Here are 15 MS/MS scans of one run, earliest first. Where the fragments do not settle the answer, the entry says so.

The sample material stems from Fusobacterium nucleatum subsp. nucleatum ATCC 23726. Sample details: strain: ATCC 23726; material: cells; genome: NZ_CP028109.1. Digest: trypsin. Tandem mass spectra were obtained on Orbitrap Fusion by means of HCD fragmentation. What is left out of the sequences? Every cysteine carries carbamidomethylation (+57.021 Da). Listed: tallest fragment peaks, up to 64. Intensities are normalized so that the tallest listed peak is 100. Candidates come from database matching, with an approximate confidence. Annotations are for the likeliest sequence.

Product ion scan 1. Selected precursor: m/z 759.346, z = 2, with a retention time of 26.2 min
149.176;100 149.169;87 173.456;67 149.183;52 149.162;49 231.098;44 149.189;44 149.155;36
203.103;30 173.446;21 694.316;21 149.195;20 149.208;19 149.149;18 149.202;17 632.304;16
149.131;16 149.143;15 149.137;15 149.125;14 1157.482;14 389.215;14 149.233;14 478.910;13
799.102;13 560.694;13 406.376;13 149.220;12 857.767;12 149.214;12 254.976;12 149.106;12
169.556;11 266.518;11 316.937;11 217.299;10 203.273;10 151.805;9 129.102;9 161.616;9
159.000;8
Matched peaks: 231.098 b2, 203.103 a2, 632.304 y5, 1157.482 y10-NH3, 389.215 y3, 129.102 y1-H2O
Rank 1: TEIGNNQENENQK (high)
Mods: none
Formula: C59H96N20O27
From protein: Copper-exporting ATPase (HMPREF0397_0396, D5RB11)

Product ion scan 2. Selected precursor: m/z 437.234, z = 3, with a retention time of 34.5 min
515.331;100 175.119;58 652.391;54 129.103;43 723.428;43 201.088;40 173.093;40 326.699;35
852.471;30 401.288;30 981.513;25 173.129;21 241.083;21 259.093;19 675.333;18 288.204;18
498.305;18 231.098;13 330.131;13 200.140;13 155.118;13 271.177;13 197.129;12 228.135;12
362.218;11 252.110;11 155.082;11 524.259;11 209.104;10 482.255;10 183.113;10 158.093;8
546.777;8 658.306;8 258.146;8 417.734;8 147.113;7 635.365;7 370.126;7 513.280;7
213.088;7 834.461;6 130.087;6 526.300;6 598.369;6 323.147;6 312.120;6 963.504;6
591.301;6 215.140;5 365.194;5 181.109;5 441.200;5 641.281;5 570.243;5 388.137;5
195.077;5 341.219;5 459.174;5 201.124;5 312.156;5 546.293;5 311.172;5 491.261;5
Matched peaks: 515.331 y4, 175.119 y1, 652.391 y5, 723.428 y6, 201.088 int AE, 173.093 int AE-CO, 326.699 y5++, 852.471 y7, 401.288 y3, 981.513 y8, 241.083 int EE-H2O, 259.093 int EE, 288.204 y2, 498.305 y4-NH3, 231.098 int EE-CO, 330.131 int AEE, 200.140 b2, 271.177 y2-NH3, 228.135 int NL, 362.218 y6++, 252.110 int HN, 209.104 int AH, 482.255 y8-H2O++, 183.113 b2-NH3, 158.093 y1-NH3, 546.777 y9-H2O++, 658.306 b6, 417.734 y7-H2O++, 635.365 y5-NH3, 370.126 int EEE-H2O, 834.461 y7-H2O, 323.147 int AHN, 312.120 int AEE-H2O, 963.504 y8-H2O, 591.301 y10++, 365.194 int HNL, 181.109 int AH-CO, 441.200 b4-NH3, 641.281 b6-NH3, 570.243 b5-NH3, 388.137 int EEE, 341.219 int NLI, 459.174 int AEEE, 312.156 b3-NH3, 311.172 b3-H2O, 491.261 y8++
Rank 1: KAEEEAHNLIR (very high)
Mods: none
Formula: C55H92N18O19
From protein: ATP synthase subunit b (atpF, Q8RGD8)

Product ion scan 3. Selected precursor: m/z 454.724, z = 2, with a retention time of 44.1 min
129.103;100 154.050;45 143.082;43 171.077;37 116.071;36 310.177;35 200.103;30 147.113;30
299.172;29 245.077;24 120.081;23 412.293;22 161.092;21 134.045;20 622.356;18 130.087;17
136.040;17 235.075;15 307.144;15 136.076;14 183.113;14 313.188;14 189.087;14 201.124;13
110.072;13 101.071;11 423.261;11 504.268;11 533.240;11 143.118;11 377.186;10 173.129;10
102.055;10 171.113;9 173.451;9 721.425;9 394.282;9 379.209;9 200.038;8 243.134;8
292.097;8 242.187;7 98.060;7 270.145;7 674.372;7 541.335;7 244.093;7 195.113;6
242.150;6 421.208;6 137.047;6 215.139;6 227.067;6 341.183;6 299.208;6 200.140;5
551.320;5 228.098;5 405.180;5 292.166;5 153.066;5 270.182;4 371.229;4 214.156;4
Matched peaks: 171.077 b2-CH4SO, 245.077 y2-H2O, 134.045 y1, 235.075 b2, 504.268 y4, 377.186 a4, 102.055 immonium E, 292.097 b3, 674.372 y6, 341.183 b4-CH4SO, 228.098 b3-CH4SO, 405.180 b4
Rank 1: SM[Oxidation]GIKIED (high)
Mods: oxidation on M2
Formula: C37H65N9O15S
From protein: Large ribosomal subunit protein uL11 (rplK, Q8RHI2)
Looks chimeric with: STVAQIYK (2+), giving 147.113 y1, 189.087 b2, 310.177 y2, 423.261 y3, 551.320 y4, 622.356 y5, 721.425 y6

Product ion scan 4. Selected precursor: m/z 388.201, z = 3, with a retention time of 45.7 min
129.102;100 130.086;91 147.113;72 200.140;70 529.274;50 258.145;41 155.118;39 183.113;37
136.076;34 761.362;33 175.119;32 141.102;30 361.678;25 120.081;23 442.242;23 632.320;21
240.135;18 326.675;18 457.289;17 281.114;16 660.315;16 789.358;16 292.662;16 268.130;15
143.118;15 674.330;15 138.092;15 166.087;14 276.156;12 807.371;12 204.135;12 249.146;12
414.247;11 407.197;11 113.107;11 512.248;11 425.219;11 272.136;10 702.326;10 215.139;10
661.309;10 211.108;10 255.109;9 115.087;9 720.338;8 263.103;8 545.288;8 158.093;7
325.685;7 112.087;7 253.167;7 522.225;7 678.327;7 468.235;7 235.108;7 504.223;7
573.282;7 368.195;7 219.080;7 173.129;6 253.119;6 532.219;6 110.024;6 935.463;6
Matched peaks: 129.102 y1-H2O, 130.086 y1-NH3, 147.113 y1, 200.140 a2, 258.145 y2-H2O, 442.242 int GIRD, 660.315 y5-H2O, 276.156 y2, 414.247 int SGIR, 407.197 y3, 211.108 b2-NH3, 112.087 immonium R-NH3, 522.225 y4, 678.327 y5, 468.235 y8++, 532.219 int RDME, 935.463 y8
Rank 1: NLSGIRDMEK (very high)
Mods: none
Formula: C47H83N15O17S
From protein: Small ribosomal subunit protein uS2 (rpsB, Q8RIH7)

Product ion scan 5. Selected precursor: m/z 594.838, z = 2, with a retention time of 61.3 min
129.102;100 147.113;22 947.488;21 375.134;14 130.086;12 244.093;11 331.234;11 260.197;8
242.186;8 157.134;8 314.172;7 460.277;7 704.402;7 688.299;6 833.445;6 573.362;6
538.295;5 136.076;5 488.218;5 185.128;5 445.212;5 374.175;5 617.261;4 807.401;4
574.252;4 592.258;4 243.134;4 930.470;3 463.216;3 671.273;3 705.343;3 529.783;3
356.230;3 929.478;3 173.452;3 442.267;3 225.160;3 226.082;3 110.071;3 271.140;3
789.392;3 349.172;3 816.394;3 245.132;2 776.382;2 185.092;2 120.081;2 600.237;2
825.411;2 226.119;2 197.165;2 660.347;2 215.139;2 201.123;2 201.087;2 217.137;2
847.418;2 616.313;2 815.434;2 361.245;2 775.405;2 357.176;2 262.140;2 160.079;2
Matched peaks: 129.102 y1-H2O, 147.113 y1, 947.488 y8, 375.134 int NEM, 130.086 y1-NH3, 331.234 y3, 260.197 y2, 242.186 b2, 314.172 int LEA, 460.277 y4, 704.402 y6, 833.445 y7, 573.362 y5, 538.295 y9++, 488.218 int NEML, 445.212 int MLEA, 374.175 int EML, 930.470 y8-NH3, 529.783 y9-NH3++, 356.230 b3, 929.478 b8, 442.267 y4-H2O, 225.160 b2-NH3, 616.313 b5, 815.434 y7-H2O
Rank 1: LKNEMLEAIK (very high)
Mods: none
Formula: C52H93N13O16S
From protein: ATP--cob(I)alamin adenosyltransferase (HMPREF0397_1337, D5RDQ2)

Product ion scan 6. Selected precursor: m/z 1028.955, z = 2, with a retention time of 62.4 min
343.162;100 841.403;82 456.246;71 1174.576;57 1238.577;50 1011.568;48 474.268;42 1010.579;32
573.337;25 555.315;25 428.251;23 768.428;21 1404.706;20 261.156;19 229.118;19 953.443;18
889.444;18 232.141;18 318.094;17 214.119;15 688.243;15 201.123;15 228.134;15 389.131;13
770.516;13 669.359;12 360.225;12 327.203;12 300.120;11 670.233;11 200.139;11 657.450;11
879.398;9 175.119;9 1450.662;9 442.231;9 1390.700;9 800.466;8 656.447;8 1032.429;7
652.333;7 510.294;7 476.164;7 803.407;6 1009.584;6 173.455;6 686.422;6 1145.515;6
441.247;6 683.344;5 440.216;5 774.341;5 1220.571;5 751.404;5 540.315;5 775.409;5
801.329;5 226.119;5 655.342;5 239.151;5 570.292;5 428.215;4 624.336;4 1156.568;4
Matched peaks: 1174.576 y11-CH4SO, 1238.577 y11, 953.443 y8, 889.444 y8-CH4SO, 318.094 b3, 688.243 b7-H2O, 201.123 y2-NH3, 389.131 b4, 200.139 y2-H2O, 476.164 b5, 1220.571 y11-H2O, 801.329 b8-H2O
Rank 1: SDDASETIPSTPSQM[Oxidation]EFAK (high)
Mods: oxidation on M15
Formula: C85H133N21O36S
From protein: Peptidase T (pepT, P58794)

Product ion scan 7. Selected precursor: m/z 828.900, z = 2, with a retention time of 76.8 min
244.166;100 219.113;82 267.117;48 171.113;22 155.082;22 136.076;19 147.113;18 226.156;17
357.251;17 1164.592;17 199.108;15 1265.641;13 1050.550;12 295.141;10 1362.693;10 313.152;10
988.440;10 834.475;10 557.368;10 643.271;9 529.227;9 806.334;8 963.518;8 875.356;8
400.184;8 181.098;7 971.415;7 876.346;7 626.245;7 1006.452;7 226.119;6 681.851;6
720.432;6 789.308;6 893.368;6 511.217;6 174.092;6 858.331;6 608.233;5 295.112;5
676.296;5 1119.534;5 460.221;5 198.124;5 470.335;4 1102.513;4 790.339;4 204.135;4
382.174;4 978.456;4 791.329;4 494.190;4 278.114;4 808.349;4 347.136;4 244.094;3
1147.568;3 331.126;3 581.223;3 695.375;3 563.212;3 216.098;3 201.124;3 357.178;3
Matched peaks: 244.166 y2, 267.117 a2, 171.113 int PT-CO, 136.076 immonium Y, 147.113 y1, 226.156 y2-H2O, 357.251 y3, 1164.592 y10, 199.108 int PT, 1265.641 y11, 1050.550 y9, 295.141 int PTN-H2O, 1362.693 y12, 313.152 int PTN, 834.475 y7, 557.368 y5, 643.271 int PTNSEN, 529.227 int PTNSE, 963.518 y8, 400.184 int PTNS, 181.098 int PT-H2O, 681.851 y12++, 720.432 y6, 295.112 b2, 470.335 y4, 494.190 int SENY, 278.114 int NY, 244.094 int EN, 1147.568 y10-NH3, 331.126 int NSE, 216.098 int TN, 201.124 int SL
Rank 1: YMPTNSENYSLLPK (very high)
Mods: none
Formula: C74H113N17O24S
From protein: Autotransporter domain-containing protein (C7Y58_04335, A0ABM6TPN3)

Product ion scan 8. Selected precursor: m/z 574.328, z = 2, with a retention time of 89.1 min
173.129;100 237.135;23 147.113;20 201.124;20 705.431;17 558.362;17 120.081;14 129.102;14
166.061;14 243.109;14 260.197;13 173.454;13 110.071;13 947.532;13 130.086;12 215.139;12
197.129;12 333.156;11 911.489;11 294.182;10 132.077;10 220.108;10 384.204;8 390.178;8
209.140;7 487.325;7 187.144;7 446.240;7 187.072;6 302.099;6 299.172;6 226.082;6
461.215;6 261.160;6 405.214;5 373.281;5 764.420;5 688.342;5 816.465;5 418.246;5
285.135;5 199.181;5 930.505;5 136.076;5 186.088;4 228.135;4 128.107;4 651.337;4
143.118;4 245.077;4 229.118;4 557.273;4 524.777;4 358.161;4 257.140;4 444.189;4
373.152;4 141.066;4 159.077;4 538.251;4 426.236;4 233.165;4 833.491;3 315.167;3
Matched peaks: 173.129 a2, 147.113 y1, 201.124 b2, 705.431 y6, 558.362 y5, 120.081 immonium F, 129.102 y1-H2O, 243.109 int NQ, 260.197 y2, 947.532 y8, 130.086 y1-NH3, 333.156 int FAN, 390.178 int NQF, 487.325 y4, 446.240 int FANI, 299.172 int ANI, 461.215 int NQFA, 373.281 y3, 816.465 y7-NH3, 930.505 y8-NH3, 186.088 int AN, 228.135 int IN, 833.491 y7, 315.167 b3
Rank 1: SINQFANILK (very high)
Mods: none
Formula: C52H86N14O15
From protein: Endonuclease MutS2 (mutS2, Q8RIK8)
Looks chimeric with: VHFLLDEFK (2+), giving 237.135 b2, 294.182 y2, 384.204 b3, 538.251 y4, 651.337 y5, 764.420 y6, 911.489 y7

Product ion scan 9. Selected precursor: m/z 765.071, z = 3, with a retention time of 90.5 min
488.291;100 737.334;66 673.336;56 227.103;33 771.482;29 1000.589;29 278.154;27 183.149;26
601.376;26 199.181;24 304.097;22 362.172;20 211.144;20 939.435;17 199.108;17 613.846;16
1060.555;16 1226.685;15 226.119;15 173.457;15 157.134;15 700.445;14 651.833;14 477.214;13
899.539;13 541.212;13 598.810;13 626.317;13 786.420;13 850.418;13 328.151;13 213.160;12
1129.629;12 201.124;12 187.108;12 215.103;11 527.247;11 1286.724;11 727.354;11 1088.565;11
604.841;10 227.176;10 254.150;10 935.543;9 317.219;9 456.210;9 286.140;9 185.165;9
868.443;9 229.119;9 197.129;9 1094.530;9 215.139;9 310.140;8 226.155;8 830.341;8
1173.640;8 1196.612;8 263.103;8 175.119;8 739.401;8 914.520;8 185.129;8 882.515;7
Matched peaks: 737.334 y6, 673.336 y6-CH4SO, 211.144 b2-NH3, 477.214 y4-CH4SO, 541.212 y4, 786.420 y7-CH4SO, 850.418 y7, 1088.565 b10
Rank 1: KVFDVIEAEGLNKLPVCM[Oxidation]SK (low)
Looks chimeric with: MGDPETQAVLPLMK (2+), giving 278.154 y2, 304.097 b3, 488.291 y4, 601.376 y5, 700.445 y6, 771.482 y7, 830.341 b8, 899.539 y8, 1000.589 y9, 1129.629 y10, 1226.685 y11

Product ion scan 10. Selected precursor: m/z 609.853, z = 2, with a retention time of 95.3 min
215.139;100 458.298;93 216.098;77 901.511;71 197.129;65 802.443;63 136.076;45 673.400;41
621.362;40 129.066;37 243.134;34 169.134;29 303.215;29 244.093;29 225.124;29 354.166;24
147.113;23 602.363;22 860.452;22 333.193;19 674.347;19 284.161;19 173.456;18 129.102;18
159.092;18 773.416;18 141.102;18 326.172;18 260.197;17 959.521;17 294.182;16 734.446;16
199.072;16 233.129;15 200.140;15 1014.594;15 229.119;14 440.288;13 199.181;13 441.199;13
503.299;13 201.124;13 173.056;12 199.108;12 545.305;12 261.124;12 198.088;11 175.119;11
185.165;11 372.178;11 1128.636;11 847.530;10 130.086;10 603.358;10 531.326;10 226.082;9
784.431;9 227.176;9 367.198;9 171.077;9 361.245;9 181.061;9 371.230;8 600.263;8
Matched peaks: 215.139 a2, 458.298 y4, 136.076 immonium Y, 621.362 y5, 243.134 b2, 225.124 b2-H2O, 354.166 b3-H2O, 147.113 y1, 129.102 y1-H2O, 260.197 y2, 734.446 y6, 440.288 y4-H2O, 372.178 b3, 847.530 y7, 130.086 y1-NH3, 361.245 y3
Rank 1: EIELLYPTLK (very high)
Mods: none
Formula: C58H95N11O17
From protein: Peptidase, U32 family (HMPREF0397_1788, D5RF03)

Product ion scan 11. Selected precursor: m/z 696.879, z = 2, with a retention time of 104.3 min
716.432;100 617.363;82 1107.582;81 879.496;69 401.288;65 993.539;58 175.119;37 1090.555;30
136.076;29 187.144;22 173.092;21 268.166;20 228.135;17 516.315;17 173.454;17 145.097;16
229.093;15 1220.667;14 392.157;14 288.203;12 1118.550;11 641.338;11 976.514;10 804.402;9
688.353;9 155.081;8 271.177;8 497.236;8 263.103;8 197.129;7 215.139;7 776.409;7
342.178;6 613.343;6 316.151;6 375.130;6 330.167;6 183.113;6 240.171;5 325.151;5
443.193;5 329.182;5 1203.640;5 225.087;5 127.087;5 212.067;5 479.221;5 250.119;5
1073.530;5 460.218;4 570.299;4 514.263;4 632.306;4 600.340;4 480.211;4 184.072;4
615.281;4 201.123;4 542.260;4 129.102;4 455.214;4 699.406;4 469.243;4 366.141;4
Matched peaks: 716.432 y6, 617.363 y5, 1107.582 y9, 879.496 y7, 401.288 y3, 993.539 y8, 175.119 y1, 1090.555 y9-NH3, 136.076 immonium Y, 187.144 int TI-CO, 173.092 b2, 268.166 b3-H2O, 228.135 int IN, 516.315 y4, 145.097 a2, 229.093 int NN, 1220.667 y10, 392.157 int NNY, 288.203 y2, 976.514 y8-NH3, 155.081 b2-H2O, 271.177 y2-NH3, 497.236 b5-NH3, 197.129 int TI-H2O, 215.139 int TI, 342.178 int INN, 316.151 int VTD, 330.167 int TDL, 183.113 int VT-H2O, 329.182 int TIN, 1203.640 y10-NH3, 514.263 b5, 600.340 y5-NH3, 201.123 int VT, 699.406 y6-NH3
Rank 1: ATINNYVTDLLR (very high)
Mods: none
Formula: C61H101N17O20
From protein: Alkaline shock response membrane anchor protein AmaP (HMPREF0397_1888, D5RFA3)

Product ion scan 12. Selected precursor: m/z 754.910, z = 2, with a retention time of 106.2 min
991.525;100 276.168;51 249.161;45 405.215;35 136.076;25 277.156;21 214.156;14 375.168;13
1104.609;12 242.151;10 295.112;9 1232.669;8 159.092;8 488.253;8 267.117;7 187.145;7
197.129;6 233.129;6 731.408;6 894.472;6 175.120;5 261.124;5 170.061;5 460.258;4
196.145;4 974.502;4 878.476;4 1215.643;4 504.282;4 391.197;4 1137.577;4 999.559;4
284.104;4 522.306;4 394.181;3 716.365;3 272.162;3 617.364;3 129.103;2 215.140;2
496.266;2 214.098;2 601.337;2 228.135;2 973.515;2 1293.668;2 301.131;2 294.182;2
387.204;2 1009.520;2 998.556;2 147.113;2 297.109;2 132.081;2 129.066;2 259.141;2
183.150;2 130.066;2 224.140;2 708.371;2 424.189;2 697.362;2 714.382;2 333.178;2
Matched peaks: 991.525 y8, 276.168 y2, 249.161 a2, 405.215 b3, 136.076 immonium Y, 277.156 b2, 214.156 int IQ-CO, 375.168 int PYN, 1104.609 y9, 242.151 int IQ, 1232.669 y10, 488.253 int IPYN, 233.129 int PY-CO, 731.408 y6, 894.472 y7, 175.120 y1, 261.124 int PY, 974.502 y8-NH3, 1215.643 b10-H2O, 504.282 y4, 391.197 y3, 716.365 int PYNILD, 617.364 y5, 496.266 y8++, 601.337 int PYNIL, 228.135 int NI, 973.515 y8-H2O, 387.204 b3-H2O, 714.382 y6-NH3
Rank 1: YIQIPYNILDTR (very high)
Mods: none
Formula: C70H109N17O20
From protein: Oxidoreductase, aldo/keto reductase family protein (HMPREF0397_1947, D5RFG2)

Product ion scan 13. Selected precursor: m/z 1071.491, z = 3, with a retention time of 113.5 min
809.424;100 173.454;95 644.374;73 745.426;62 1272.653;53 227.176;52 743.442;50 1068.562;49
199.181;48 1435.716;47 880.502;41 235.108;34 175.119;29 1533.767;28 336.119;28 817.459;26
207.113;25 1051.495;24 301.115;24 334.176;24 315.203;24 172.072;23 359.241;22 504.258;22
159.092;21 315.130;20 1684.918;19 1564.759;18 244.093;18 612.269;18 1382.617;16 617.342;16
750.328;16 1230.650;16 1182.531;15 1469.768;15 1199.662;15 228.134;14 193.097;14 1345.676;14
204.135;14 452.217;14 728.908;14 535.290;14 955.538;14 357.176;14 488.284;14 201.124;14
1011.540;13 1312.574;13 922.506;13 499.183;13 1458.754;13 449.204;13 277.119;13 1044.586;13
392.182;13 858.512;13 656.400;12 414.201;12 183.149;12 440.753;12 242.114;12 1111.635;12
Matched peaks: 644.374 y6, 1272.653 y12, 743.442 y7, 1068.562 y10, 1435.716 y13, 880.502 y8, 175.119 y1, 301.115 b3, 172.072 b2, 359.241 y3, 159.092 immonium W, 315.130 int NAE, 1564.759 y14, 244.093 int GEG, 357.176 int GVEA, 488.284 y4, 1011.540 y9, 440.753 y8++, 242.114 int GPS
Rank 1: NGEGPSWGSSLFEDNAEYGFGMHVGVEALR (high)
Mods: none
Formula: C141H202N38O47S

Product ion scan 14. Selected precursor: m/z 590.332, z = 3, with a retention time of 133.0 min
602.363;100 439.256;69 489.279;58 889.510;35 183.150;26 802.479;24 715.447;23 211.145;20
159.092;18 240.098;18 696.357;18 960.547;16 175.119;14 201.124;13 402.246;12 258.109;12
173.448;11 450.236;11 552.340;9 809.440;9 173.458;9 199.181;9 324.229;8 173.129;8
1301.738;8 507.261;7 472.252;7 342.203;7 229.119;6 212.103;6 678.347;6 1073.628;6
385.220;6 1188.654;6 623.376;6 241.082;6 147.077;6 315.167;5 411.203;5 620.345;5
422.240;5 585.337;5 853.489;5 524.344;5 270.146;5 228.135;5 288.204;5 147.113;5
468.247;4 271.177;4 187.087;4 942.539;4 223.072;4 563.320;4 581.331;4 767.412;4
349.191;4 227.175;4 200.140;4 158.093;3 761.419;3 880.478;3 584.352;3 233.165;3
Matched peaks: 602.363 y5, 439.256 int PILD, 489.279 y4, 889.510 y8, 183.150 int PI-CO, 802.479 y7, 715.447 y6, 211.145 int PI, 240.098 b2-H2O, 696.357 b6, 960.547 y9, 175.119 y1, 201.124 int SI, 402.246 y3, 258.109 b2, 450.236 b4-H2O, 552.340 int PILDI, 809.440 b7, 199.181 int IL-CO, 324.229 int PIL, 173.129 int SI-CO, 1301.738 y12, 472.252 y4-NH3, 342.203 int ILD, 229.119 int LD, 678.347 b6-H2O, 1073.628 y10, 385.220 y3-NH3, 1188.654 y11, 623.376 int PILDIA, 241.082 b2-NH3, 315.167 int ISN, 585.337 y5-NH3, 228.135 int NL, 288.204 y2, 468.247 b4, 271.177 y2-NH3, 942.539 y9-H2O, 563.320 b5-H2O, 581.331 b5, 227.175 int IL, 200.140 int NL-CO, 158.093 y1-NH3, 880.478 b8, 584.352 y5-H2O
Rank 1: EQPILDIASSIISNLR (very high)
Mods: none
Formula: C77H133N21O26
From protein: Rqc2 homolog RqcH (rqcH, D5RAU6)

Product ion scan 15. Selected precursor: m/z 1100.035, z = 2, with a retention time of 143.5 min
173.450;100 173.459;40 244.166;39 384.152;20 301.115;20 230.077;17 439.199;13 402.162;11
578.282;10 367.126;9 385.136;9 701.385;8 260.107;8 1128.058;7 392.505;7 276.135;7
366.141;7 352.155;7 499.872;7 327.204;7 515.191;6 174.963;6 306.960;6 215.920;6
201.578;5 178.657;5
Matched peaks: 244.166 y2, 384.152 b4-H2O, 301.115 b3, 230.077 b2, 439.199 int YFQ, 402.162 b4, 385.136 b4-NH3, 701.385 y6, 515.191 b5-H2O
Rank 1: DNATMQIDTVVYFQITDPK (high)
Mods: none
Formula: C97H151N23O33S
From protein: SPFH/Band 7/PHB domain protein (HMPREF0397_1662, D5REM7)